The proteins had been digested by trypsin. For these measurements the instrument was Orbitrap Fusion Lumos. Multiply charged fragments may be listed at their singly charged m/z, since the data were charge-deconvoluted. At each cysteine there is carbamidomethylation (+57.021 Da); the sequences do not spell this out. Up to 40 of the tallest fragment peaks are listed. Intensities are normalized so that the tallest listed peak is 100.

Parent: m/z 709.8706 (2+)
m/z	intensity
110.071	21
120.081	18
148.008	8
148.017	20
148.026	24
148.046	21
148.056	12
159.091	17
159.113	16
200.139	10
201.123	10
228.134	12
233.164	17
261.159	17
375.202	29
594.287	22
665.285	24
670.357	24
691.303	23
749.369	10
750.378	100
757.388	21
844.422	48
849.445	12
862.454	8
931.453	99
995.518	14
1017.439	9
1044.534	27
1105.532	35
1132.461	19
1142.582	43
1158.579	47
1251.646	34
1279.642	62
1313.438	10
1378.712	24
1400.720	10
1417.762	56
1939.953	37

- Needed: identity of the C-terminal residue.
  That is arginine (R).

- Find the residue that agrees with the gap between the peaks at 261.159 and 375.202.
  The spacing of 114.043 matches asparagine (N), whose residue mass is 114.043.

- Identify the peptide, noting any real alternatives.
  FLNLSSSPSMAVR[Label:13C(6)15N(4)] (99%)

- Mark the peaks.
  120.08 [imm. F]; 233.16 [a2]; 261.16 [b2]; 375.20 [b3]; 670.36 [y6]; 757.39 [y7]; 844.42 [y8]; 931.45 [y9]; 1044.53 [y10]; 1158.58 [y11]

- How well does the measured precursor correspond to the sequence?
  m/z (calc) = 709.8704; error = +0.2 ppm.

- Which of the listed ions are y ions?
  y6, y7, y8, y9, y10 and y11.

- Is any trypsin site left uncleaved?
  Zero missed sites.